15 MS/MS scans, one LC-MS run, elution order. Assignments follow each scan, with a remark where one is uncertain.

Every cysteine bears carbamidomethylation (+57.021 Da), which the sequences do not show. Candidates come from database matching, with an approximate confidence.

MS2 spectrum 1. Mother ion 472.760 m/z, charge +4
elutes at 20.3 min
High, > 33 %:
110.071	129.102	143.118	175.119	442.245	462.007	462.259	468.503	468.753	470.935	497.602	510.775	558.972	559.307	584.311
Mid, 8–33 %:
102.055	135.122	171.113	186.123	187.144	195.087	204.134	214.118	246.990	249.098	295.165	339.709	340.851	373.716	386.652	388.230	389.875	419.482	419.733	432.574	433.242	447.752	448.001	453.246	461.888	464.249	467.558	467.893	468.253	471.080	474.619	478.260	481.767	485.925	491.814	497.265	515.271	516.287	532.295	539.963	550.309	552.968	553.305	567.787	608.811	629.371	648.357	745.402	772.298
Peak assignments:
* 175.119 = y1 +R
* 532.295 = y5
* 373.716 = y7 2+ +TI
* 442.245 = y8 2+ +H
* 295.165 = y8 3+
* 510.775 = y9 2+ +H
* 340.851 = y9 3+
* 584.311 = y10 2+ +F
* 389.875 = y10 3+
* 648.357 = y11 2+ +K
* 432.574 = y11 3+
* 478.260 = y12 3+ +H
* 745.402 = y13 2+ +G
* 497.265 = y13 3+
* 539.963 = y14 3+ +K
* 558.972 = y15 3+ +G
* 419.482 = y15 4+
* 447.752 = y16 4+ +L
* 214.118 = b2 +[+43.0058]-GL
* 515.271 = y5-NH3
* 433.242 = y8-H2O 2+
* 186.123 = a2
* 468.253 = precursor-H2O 4+
* 468.503 = precursor-NH3 4+
* 110.071 = imm(H)
* 419.733 = y15 4+ M+1
* 448.001 = y16 4+ M+1
* 468.753 = precursor-NH3 4+ M+1
* 497.602 = y13 3+ M+1
* 559.307 = y15 3+ M+1
Call: [+43.0058]-GLGKGHKFHHTIGGSRR - confident
Calculated monoisotopic mass: 1887.0088 Da
Share of listed intensity explained: 53%
Residues whose order the peaks leave open: T11-I12, G13-R16

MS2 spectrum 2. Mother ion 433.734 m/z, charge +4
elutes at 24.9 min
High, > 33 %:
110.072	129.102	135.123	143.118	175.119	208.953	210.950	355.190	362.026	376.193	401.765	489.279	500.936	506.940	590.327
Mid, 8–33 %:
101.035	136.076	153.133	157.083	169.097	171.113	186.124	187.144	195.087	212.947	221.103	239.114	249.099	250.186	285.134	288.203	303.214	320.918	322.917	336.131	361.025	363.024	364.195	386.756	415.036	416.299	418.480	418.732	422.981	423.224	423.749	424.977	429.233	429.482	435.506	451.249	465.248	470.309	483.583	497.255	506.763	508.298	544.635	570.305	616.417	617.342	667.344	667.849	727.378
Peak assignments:
* 175.119 = y1 +R
* 376.193 = y4 +GGS
* 489.279 = y5 +I
* 590.327 = y6 +T
* 727.378 = y7 +H
* 364.195 = y7 2+
* 570.305 = y10 2+ +KFH
* 667.344 = y12 2+ +GH
* 506.940 = y14 3+ +GK
* 544.635 = y15 3+ +L
* 101.035 = b1 +[+43.0058]-G
* 355.190 = y7-H2O 2+
* 497.255 = y9-H2O 2+
* 186.124 = a2
* 429.233 = precursor-H2O 4+
* 429.482 = precursor-NH3 4+
* 110.072 = imm(H)
* 667.849 = y12 2+ M+1
Call: [+43.0058]-GLGKGHKFHHTIGGSR - confident
Calculated monoisotopic mass: 1730.9077 Da
Share of listed intensity explained: 33%
Residues whose order the peaks leave open: G3-K4, G5-H6, K7-H9, G13-S15

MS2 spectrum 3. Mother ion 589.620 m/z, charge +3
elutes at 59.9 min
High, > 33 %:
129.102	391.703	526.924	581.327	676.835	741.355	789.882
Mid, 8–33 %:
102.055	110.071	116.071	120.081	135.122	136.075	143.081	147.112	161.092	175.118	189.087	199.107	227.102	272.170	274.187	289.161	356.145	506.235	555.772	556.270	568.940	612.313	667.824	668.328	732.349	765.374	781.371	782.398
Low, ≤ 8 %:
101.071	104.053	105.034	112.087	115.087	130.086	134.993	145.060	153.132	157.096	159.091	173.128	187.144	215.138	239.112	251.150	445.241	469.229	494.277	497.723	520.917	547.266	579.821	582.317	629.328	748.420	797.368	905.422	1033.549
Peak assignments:
* 175.118 = y1 +R
* 289.161 = y2 +N
* 782.398 = y6
* 391.703 = y6 2+
* 506.235 = y8 2+ +ND
* 555.772 = y9 2+ +V
* 612.313 = y10 2+ +L
* 676.835 = y11 2+ +E
* 741.355 = y12 2+ +E
* 789.882 = y13 2+ +P
* 526.924 = y13 3+
* 189.087 = b2 +TS
* 765.374 = y6-NH3
* 497.723 = y8-NH3 2+
* 667.824 = y11-H2O 2+
* 668.328 = y11-NH3 2+
* 732.349 = y12-H2O 2+
* 781.371 = y13-NH3 2+
* 161.092 = a2
* 199.107 = internal PE-CO
* 227.102 = internal PE
* 356.145 = internal PEE
* 469.229 = internal PEEL
* 102.055 = imm(E)
* 110.071 = imm(H)
* 112.087 = imm(R-NH3)
* 556.270 = y9 2+ M+1
Call: TSPEELVNDHARENR - confident
Calculated monoisotopic mass: 1765.8343 Da
Share of listed intensity explained: 65%
Residues whose order the peaks leave open: T1-S2, N8-D9, H10-E13

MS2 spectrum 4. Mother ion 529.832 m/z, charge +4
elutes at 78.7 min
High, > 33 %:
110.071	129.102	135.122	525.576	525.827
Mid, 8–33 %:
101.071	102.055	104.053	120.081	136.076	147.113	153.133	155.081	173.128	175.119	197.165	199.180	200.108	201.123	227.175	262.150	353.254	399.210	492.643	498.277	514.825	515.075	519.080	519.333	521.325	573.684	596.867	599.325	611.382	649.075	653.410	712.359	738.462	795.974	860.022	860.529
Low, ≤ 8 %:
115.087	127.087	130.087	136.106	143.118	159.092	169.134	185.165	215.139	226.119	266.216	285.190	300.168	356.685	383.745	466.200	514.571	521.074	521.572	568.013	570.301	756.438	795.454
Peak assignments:
* 175.119 = y1 +R
* 262.150 = y2 +S
* 399.210 = y3 +H
* 200.108 = y3 2+
* 498.277 = y4 +V
* 599.325 = y5 +T
* 300.168 = y5 2+
* 795.454 = y7 +PV
* 596.867 = y10 2+ +IRK
* 653.410 = y11 2+ +I
* 738.462 = y13 2+ +GL
* 492.643 = y13 3+
* 795.974 = y14 2+ +D
* 860.022 = y15 2+ +K
* 573.684 = y15 3+
* 611.382 = y16 3+ +I
* 649.075 = y17 3+ +L
* 285.190 = b2 +[+43.0058]-KL
* 525.576 = precursor-NH3 4+
* 110.071 = imm(H)
* 525.827 = precursor-NH3 4+ M+1
* 860.529 = y15 2+ M+1
Call: [+43.0058]-KLIKDGLIIRKPVTVHSR - confident
Calculated monoisotopic mass: 2115.3004 Da
Share of listed intensity explained: 44%
Residues whose order the peaks leave open: G6-L7, I9-K11, P12-V13

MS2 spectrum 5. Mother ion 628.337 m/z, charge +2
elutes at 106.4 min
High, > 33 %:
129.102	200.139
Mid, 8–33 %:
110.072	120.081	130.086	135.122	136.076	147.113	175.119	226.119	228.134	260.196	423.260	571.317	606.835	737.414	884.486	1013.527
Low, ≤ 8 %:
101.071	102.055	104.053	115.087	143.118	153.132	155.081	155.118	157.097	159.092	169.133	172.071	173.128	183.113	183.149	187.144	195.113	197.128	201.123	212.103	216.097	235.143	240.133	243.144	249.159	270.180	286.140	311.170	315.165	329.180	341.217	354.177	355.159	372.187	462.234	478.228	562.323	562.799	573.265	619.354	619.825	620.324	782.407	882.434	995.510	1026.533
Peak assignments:
* 147.113 = y1 +K
* 260.196 = y2 +I
* 423.260 = y3 +Y
* 737.414 = y6 +TNV
* 884.486 = y7 +F
* 1013.527 = y8 +E
* 571.317 = y9 2+ +K
* 243.144 = b2 +[+43.0058]-AK
* 372.187 = b3 +E
* 129.102 = y1-H2O
* 130.086 = y1-NH3
* 995.510 = y8-H2O
* 562.799 = y9-NH3 2+
* 226.119 = b2-NH3
* 354.177 = b3-H2O
* 355.159 = b3-NH3
* 619.825 = precursor-NH3 2+
* 315.165 = internal TNV
* 462.234 = internal FTNV
* 478.228 = internal TNVY
* 102.055 = imm(E)
* 120.081 = imm(F)
* 136.076 = imm(Y)
Call: [+43.0058]-AKEFTNVYIK - confident
Calculated monoisotopic mass: 1254.6608 Da
Share of listed intensity explained: 58%
Residues whose order the peaks leave open: T5-V7

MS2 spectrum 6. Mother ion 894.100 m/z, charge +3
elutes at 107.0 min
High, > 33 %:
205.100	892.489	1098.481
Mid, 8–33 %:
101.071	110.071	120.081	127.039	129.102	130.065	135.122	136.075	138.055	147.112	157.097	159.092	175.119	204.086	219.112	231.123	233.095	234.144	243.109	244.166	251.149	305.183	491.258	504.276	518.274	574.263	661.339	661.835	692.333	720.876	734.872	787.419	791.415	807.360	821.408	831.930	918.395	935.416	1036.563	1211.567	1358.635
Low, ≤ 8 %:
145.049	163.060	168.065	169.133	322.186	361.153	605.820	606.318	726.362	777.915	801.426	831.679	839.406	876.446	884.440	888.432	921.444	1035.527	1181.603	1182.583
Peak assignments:
* 147.112 = y1 +K
* 234.144 = y2 +S
* 305.183 = y3 +A
* 491.258 = y4 +W
* 692.333 = y6 +SN
* 807.360 = y7 +D
* 935.416 = y8 +Q
* 1098.481 = y9 +Y
* 1211.567 = y10 +L
* 1358.635 = y11 +F
* 233.095 = b2 +TM
* 361.153 = b3 +Q
* 574.263 = b5 +NV
* 518.274 = b9 2+
* 661.339 = b12 2+ +TGQ
* 734.872 = b13 2+ +F
* 791.415 = b14 2+ +L
* 129.102 = y1-H2O
* 918.395 = y8-NH3
* 821.408 = b7-H2O
* 726.362 = b13-NH3 2+
* 205.100 = a2
* 243.109 = internal QN
* 101.071 = imm(Q)
* 110.071 = imm(H)
* 120.081 = imm(F)
* 136.075 = imm(Y)
* 159.092 = imm(W)
* 661.835 = b12 2+ M+1
Call: TMQNVKHPVTGQFLYQDSNWASK via the M+1 peak - fairly confident
Calculated monoisotopic mass: 2678.2911 Da
Share of listed intensity explained: 54%
Residues whose order the peaks leave open: T1-M2, N4-V5, K6-V9, T10-Q12, S18-N19

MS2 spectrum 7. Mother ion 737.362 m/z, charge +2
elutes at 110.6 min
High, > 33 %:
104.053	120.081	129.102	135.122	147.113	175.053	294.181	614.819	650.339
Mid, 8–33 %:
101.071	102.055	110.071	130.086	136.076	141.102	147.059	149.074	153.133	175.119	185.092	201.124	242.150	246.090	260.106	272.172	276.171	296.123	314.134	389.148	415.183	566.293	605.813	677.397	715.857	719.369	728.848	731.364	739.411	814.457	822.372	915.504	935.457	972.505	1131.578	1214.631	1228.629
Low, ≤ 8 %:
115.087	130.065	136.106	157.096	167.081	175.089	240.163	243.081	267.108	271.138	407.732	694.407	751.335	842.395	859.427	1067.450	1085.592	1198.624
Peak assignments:
* 147.113 = y1 +K
* 294.181 = y2 +F
* 677.397 = y7
* 814.457 = y8 +H
* 407.732 = y8 2+
* 915.504 = y9 +T
* 1131.578 = y11 +SE
* 566.293 = y11 2+
* 1228.629 = y12 +P
* 614.819 = y12 2+
* 650.339 = y13 2+ +A
* 175.053 = b1 +[+43.0058]-M
* 246.090 = b2 +A
* 1067.450 = b11
* 129.102 = y1-H2O
* 130.086 = y1-NH3
* 276.171 = y2-H2O
* 605.813 = y12-H2O 2+
* 147.059 = a1
* 728.848 = precursor-NH3 2+
* 157.096 = internal PS-CO
* 167.081 = internal PS-H2O
* 185.092 = internal PS
* 271.138 = internal GAAA
* 296.123 = internal PSE-H2O
* 314.134 = internal PSE
* 415.183 = internal PSET
* 102.055 = imm(E)
* 104.053 = imm(M)
* 110.071 = imm(H)
* 120.081 = imm(F)
Call: [+43.0058]-MAPSETHGAAAIFK - confident
Calculated monoisotopic mass: 1472.7082 Da
Share of listed intensity explained: 65%
Residues whose order the peaks leave open: S4-E5, G8-A11

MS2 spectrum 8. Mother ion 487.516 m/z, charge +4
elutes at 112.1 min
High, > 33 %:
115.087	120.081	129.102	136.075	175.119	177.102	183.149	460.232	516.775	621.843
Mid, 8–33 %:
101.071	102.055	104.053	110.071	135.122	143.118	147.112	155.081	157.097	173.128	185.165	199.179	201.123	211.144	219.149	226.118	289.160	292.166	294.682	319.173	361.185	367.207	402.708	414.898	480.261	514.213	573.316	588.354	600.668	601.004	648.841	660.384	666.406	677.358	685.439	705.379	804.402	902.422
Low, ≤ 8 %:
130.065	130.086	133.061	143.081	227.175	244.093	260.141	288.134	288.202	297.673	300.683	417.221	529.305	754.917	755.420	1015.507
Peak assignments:
* 175.119 = y1 +R
* 288.202 = y2 +I
* 588.354 = y5 +GSR
* 294.682 = y5 2+
* 460.232 = y8 2+ +SED
* 516.775 = y9 2+ +L
* 573.316 = y10 2+ +I
* 621.843 = y11 2+ +P
* 414.898 = y11 3+
* 600.668 = y16 3+
* 480.261 = b4
* 289.160 = b5 2+ +P
* 705.379 = b6 +Q
* 902.422 = y8-NH3
* 1015.507 = y9-NH3
* 677.358 = y12-NH3 2+
* 173.128 = internal LS-CO
* 183.149 = internal PI-CO
* 199.179 = internal IL-CO
* 201.123 = internal LS
* 211.144 = internal PI
* 226.118 = internal PQ
* 227.175 = internal IL
* 101.071 = imm(Q)
* 102.055 = imm(E)
* 120.081 = imm(F)
Call: FKGFPQPILSEDGSRIR - confident
Calculated monoisotopic mass: 1946.0374 Da
Share of listed intensity explained: 54%
Residues whose order the peaks leave open: K2-F4, S10-D12, G13-R15

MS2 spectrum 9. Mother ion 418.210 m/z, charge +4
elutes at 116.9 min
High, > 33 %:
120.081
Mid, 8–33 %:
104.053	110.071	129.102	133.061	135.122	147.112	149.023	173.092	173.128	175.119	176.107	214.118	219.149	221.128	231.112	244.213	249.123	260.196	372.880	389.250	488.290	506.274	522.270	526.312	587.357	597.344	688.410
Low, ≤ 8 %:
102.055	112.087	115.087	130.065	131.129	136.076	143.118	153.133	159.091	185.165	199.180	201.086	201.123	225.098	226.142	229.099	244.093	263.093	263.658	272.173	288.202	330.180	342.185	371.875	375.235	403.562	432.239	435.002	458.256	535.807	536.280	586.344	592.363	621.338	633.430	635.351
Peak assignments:
* 175.119 = y1 +R
* 288.202 = y2 +L
* 389.250 = y3 +T
* 526.312 = y4 +H
* 263.658 = y4 2+
* 176.107 = y4 3+
* 597.344 = y5 +A
* 535.807 = y9 2+
* 432.239 = y11 3+ +SH
* 244.093 = b2 +DQ
* 104.053 = imm(M)
* 110.071 = imm(H)
* 112.087 = imm(R-NH3)
* 120.081 = imm(F)
Call: DQMSHLFNVAHTLR via the M+1 peak - leaning

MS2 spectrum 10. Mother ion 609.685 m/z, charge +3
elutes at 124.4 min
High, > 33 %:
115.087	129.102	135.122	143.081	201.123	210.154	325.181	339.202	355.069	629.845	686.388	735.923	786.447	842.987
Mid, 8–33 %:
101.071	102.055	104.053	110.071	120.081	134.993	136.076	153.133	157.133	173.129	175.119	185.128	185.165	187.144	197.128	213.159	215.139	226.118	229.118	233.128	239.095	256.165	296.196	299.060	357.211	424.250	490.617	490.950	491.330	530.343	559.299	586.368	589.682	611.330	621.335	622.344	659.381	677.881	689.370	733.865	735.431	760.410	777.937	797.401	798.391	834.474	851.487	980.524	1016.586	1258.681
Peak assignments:
* 530.343 = y4
* 659.381 = y5 +E
* 1016.586 = y8 +TQK
* 1258.681 = y10 +NQ
* 629.845 = y10 2+
* 686.388 = y11 2+ +I
* 735.923 = y12 2+ +V
* 490.950 = y12 3+
* 786.447 = y13 2+ +T
* 842.987 = y14 2+ +L
* 143.081 = b1 +[+43.0058]-V
* 256.165 = b2 +L
* 357.211 = b3 +T
* 129.102 = y1-H2O
* 621.335 = y10-NH3 2+
* 677.881 = y11-NH3 2+
* 777.937 = y13-NH3 2+
* 834.474 = y14-NH3 2+
* 339.202 = b3-H2O
* 115.087 = a1
* 173.129 = internal TV-CO
* 185.165 = internal VI-CO
* 187.144 = internal LT-CO
* 197.128 = internal LT-H2O
* 201.123 = internal TV
* 213.159 = internal VI
* 215.139 = internal LT
* 101.071 = imm(Q)
* 102.055 = imm(E)
Call: [+43.0058]-VLTVINQTQKENLRK - confident
Calculated monoisotopic mass: 1826.0374 Da
Share of listed intensity explained: 57%
Residues whose order the peaks leave open: N6-Q7, T8-K10, N12-K15

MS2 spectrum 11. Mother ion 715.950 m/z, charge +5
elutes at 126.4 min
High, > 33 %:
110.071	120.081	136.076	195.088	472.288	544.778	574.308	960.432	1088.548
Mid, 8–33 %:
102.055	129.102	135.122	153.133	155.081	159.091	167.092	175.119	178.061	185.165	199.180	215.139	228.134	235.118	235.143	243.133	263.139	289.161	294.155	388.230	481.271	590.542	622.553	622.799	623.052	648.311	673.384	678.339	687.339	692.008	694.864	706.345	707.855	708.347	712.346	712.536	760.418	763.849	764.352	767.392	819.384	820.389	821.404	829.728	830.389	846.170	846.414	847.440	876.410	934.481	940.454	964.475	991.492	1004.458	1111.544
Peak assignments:
* 175.119 = y1 +R
* 289.161 = y3 +GG
* 388.230 = y4 +V
* 574.308 = y5 +W
* 673.384 = y6 +V
* 760.418 = y7 +S
* 847.440 = y8 +S
* 934.481 = y9 +S
* 991.492 = y10 +G
* 1088.548 = y11 +P
* 544.778 = y11 2+
* 195.088 = b2 +GH
* 294.155 = b3 +V
* 964.475 = b9
* 1111.544 = b10 +F
* 763.849 = b14 2+
* 692.008 = b19 3+
* 829.728 = b22 3+ +FHE
* 167.092 = a2
* 712.346 = precursor-NH3 5+
* 155.081 = internal PG
* 235.118 = internal PH
* 102.055 = imm(E)
* 110.071 = imm(H)
* 120.081 = imm(F)
* 159.091 = imm(W)
* 764.352 = b14 2+ M+1
Call: GHVGQDRVDFGQTEPHTVLFHEPGSSSVWVGGR via the M+1 peak - fairly confident
Calculated monoisotopic mass: 3573.7138 Da
Share of listed intensity explained: 53%
Residues whose order the peaks leave open: G1-H2, G4-D9, G11-E14, P15-L19, F20-E22

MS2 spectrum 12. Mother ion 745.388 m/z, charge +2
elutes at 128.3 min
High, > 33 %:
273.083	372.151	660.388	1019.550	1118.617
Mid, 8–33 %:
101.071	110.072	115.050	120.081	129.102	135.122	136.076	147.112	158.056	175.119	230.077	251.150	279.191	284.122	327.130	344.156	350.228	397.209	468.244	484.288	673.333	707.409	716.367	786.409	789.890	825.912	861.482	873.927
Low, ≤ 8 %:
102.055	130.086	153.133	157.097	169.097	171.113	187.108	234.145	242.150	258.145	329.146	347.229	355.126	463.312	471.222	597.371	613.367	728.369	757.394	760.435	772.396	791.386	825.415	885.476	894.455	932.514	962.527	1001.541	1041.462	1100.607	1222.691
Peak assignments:
* 147.112 = y1 +K
* 234.145 = y2 +S
* 347.229 = y3 +L
* 484.288 = y4 +H
* 597.371 = y5 +L
* 760.435 = y6 +Y
* 861.482 = y7 +T
* 962.527 = y8 +T
* 1019.550 = y9 +G
* 1118.617 = y10 +V
* 158.056 = b1 +[+43.0058]-N
* 273.083 = b2 +D
* 372.151 = b3 +V
* 471.222 = b4 +V
* 129.102 = y1-H2O
* 130.086 = y1-NH3
* 1001.541 = y9-H2O
* 1100.607 = y10-H2O
* 355.126 = b3-NH3
* 344.156 = a3
* 157.097 = internal VG
* 251.150 = internal LH
* 258.145 = internal VGT
* 110.072 = imm(H)
* 136.076 = imm(Y)
Call: [+43.0058]-NDVVGTTYLHLSK - confident
Calculated monoisotopic mass: 1488.7573 Da
Share of listed intensity explained: 55%
Residues whose order the peaks leave open: none

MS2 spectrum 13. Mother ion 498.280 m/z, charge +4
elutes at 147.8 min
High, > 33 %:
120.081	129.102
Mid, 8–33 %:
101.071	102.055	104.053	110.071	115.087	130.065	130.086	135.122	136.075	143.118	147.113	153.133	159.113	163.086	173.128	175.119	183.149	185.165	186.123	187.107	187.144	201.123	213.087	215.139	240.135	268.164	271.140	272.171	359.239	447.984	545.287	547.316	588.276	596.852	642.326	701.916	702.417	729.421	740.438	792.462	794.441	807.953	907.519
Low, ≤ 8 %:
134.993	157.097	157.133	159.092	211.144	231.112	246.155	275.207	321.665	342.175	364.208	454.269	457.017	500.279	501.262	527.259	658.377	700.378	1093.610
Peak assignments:
* 147.113 = y1 +K
* 275.207 = y2 +K
* 794.441 = y6
* 907.519 = y7 +I
* 454.269 = y7 2+
* 1093.610 = y9 +SV
* 547.316 = y9 2+
* 596.852 = y10 2+ +V
* 701.916 = y12 2+ +PI
* 807.953 = y14 2+ +PD
* 588.276 = b5
* 129.102 = y1-H2O
* 130.086 = y1-NH3
* 501.262 = y4-H2O
* 163.086 = a1
* 102.055 = imm(E)
* 120.081 = imm(F)
* 702.417 = y12 2+ M+1
Call: [+43.0058]-FGKPDPIVSVIFKDEKK - confident
Calculated monoisotopic mass: 1989.0935 Da
Share of listed intensity explained: 42%
Residues whose order the peaks leave open: F1-K3, P4-D5, P6-I7, S9-V10, F12-E15

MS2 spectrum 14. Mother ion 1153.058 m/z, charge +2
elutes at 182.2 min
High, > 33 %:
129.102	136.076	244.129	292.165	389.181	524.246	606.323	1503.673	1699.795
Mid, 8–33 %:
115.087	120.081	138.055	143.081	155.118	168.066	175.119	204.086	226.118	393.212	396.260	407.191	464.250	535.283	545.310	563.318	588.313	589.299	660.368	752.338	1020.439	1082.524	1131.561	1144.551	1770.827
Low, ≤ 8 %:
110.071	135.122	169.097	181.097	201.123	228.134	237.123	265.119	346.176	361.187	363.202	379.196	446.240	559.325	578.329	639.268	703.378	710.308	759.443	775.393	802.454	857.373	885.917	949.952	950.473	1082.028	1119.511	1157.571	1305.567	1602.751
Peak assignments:
* 175.119 = y1 +R
* 524.246 = y4 +SFD
* 639.268 = y5 +D
* 710.308 = y6 +A
* 857.373 = y7 +F
* 1020.439 = y8 +Y
* 1119.511 = y9 +V
* 1305.567 = y11 +GE
* 1503.673 = y13 +PT
* 752.338 = y13 2+
* 1602.751 = y14 +V
* 1699.795 = y15 +P
* 1770.827 = y16 +A
* 885.917 = y16 2+
* 1082.028 = y19 2+ +TYK
* 143.081 = b1 +[+43.0058]-V
* 244.129 = b2 +T
* 407.191 = b3 +Y
* 535.283 = b4 +K
* 606.323 = b5 +A
* 703.378 = b6 +P
* 802.454 = b7 +V
* 226.118 = b2-H2O
* 389.181 = b3-H2O
* 588.313 = b5-H2O
* 589.299 = b5-NH3
* 115.087 = a1
* 379.196 = a3
* 578.329 = a5
* 1144.551 = precursor-NH3 2+
* 169.097 = internal AP
* 237.123 = internal TY-CO
* 265.119 = internal TY
* 292.165 = internal YK
* 363.202 = internal YKA
* 393.212 = internal TYK
* 396.260 = internal KAPV
* 464.250 = internal TYKA
* 120.081 = imm(F)
* 136.076 = imm(Y)
* 1082.524 = y19 2+ M+1
Call: [+43.0058]-VTYKAPVPTGEVYFADSFDR - confident
Calculated monoisotopic mass: 2304.1063 Da
Share of listed intensity explained: 75%
Residues whose order the peaks leave open: P8-T9, G10-E11, S17-D19

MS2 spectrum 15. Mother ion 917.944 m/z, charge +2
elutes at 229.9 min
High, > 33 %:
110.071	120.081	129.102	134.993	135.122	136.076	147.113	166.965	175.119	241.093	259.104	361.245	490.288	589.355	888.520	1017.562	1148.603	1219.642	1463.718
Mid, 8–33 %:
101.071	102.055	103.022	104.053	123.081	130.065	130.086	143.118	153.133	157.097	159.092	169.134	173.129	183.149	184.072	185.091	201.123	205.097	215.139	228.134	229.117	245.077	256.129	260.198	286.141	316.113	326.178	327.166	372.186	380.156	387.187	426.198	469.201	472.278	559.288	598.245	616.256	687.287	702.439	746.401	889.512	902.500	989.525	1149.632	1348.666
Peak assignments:
* 147.113 = y1 +K
* 260.198 = y2 +L
* 361.245 = y3 +T
* 490.288 = y4 +E
* 589.355 = y5 +V
* 702.439 = y6 +L
* 888.520 = y7 +W
* 1017.562 = y8 +E
* 1148.603 = y9 +M
* 1219.642 = y10 +A
* 1463.718 = y12 +DE
* 259.104 = b3 +[+43.0058]-GTG
* 372.186 = b4 +L
* 616.256 = b6 +DE
* 129.102 = y1-H2O
* 130.086 = y1-NH3
* 472.278 = y4-H2O
* 184.072 = b2-H2O
* 241.093 = b3-H2O
* 469.201 = b5-H2O
* 598.245 = b6-H2O
* 201.123 = internal LD-CO
* 215.139 = internal TL
* 229.117 = internal LD
* 245.077 = internal DE
* 286.141 = internal GLD
* 316.113 = internal DEA
* 387.187 = internal TGLD
* 102.055 = imm(E)
* 104.053 = imm(M)
* 159.092 = imm(W)
Call: [+43.0058]-GTGLDEAMEWLVETLK - confident
Calculated monoisotopic mass: 1833.8819 Da
Share of listed intensity explained: 53%
Residues whose order the peaks leave open: G1-G3, D5-E6

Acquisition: Source organism: Homo sapiens. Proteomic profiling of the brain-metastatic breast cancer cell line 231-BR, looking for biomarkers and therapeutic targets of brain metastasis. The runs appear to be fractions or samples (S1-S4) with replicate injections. Q-Exactive Plus LC-MS/MS proteomics of cell lysate; S1-S4 are fractions or sample sets, with 'Neg' and 'Pos' probably denoting set labels. Proteins were subjected to digestion with trypsin. These are HCD spectra.